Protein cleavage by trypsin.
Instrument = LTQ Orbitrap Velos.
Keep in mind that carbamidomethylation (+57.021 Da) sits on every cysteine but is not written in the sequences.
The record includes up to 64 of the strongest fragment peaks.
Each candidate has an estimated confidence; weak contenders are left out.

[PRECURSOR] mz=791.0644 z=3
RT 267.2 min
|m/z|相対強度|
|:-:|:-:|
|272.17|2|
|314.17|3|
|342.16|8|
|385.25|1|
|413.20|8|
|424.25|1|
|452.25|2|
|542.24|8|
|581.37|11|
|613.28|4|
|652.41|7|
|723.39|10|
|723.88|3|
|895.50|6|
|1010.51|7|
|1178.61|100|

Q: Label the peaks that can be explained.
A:
ion	m/z
y2	272.17
a3	314.17
b3	342.16
y3	385.25
b4	413.20
int PSPGL	452.25
b5	542.24
y5	581.37
b6	613.28
y6	652.41
y14²⁺	723.39
y8	895.50
y9	1010.51
y11	1178.61

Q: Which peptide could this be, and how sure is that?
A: (+42.01)-ADIAEAEPSPGLPADNEAPVLPR
Confidence in the match: confident, 99%
Competing matches: none